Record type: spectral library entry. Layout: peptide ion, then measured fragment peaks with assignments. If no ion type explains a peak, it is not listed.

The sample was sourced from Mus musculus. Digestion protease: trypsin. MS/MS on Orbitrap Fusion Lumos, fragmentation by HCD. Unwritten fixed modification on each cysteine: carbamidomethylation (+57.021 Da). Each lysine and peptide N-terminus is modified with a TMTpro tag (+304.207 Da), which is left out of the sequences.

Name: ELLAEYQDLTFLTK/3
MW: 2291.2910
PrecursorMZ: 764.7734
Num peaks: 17
120.081 14 imm. F
136.076 46 imm. Y
244.093 19 int QD
292.130 12 int YQ
305.216 11 tag ion
407.156 24 int YQD
434.255 19 b1
451.320 66 y1
547.342 27 b2
552.368 71 y2
660.425 38 b3
665.452 31 y3
731.460 49 b4
812.520 25 y4
860.506 100 b5
1023.565 32 b6
1266.656 19 b8
Match probability: 0.99

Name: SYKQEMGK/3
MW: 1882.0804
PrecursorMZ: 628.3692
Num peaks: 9
305.215 86 tag ion
392.247 55 b1
451.321 80 y1
508.341 100 y2
558.338 34 b4 2+
622.859 63 b5 2+
639.383 84 y3
768.425 52 y4
896.479 31 y5
Match probability: 0.99